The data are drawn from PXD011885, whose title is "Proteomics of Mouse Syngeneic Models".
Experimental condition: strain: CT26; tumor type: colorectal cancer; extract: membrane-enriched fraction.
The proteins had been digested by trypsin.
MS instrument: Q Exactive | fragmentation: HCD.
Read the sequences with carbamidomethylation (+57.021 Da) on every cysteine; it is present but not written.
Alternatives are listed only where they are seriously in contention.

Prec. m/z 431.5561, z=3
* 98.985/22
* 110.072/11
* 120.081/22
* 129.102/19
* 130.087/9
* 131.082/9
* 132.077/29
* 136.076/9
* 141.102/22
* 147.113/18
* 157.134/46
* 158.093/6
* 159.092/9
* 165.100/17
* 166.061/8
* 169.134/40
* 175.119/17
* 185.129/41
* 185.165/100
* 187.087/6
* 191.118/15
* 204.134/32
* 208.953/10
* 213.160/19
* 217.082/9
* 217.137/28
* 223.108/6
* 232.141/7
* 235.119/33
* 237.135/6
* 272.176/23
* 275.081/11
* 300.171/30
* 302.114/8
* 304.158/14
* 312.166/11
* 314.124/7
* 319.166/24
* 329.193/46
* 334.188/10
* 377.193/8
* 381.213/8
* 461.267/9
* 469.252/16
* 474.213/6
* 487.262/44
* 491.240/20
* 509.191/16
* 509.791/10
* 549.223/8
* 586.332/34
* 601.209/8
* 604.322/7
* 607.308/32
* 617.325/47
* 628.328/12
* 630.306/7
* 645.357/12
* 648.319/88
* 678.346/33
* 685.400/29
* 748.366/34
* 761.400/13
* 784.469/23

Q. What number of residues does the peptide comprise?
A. It has 12 residues.

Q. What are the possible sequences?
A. NCPHVVVGTPGR
Assignment confidence: secure

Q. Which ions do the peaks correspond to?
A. 175.119 y1 +R; 232.141 y2 +G; 329.193 y3 +P; 165.100 y3++; 487.262 y5 +GT; 586.332 y6 +V; 685.400 y7 +V; 784.469 y8 +V; 461.267 y9++ +H; 509.791 y10++ +P; 275.081 b2 +NC; 509.191 b4 +PH; 158.093 y1-NH3; 312.166 y3-NH3; 469.252 y5-H2O; 334.188 internal-PHV; 110.072 H immonium

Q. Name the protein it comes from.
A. ATP-dependent RNA helicase DDX39A (Ddx39a, Q8VDW0), residues 163 to 174.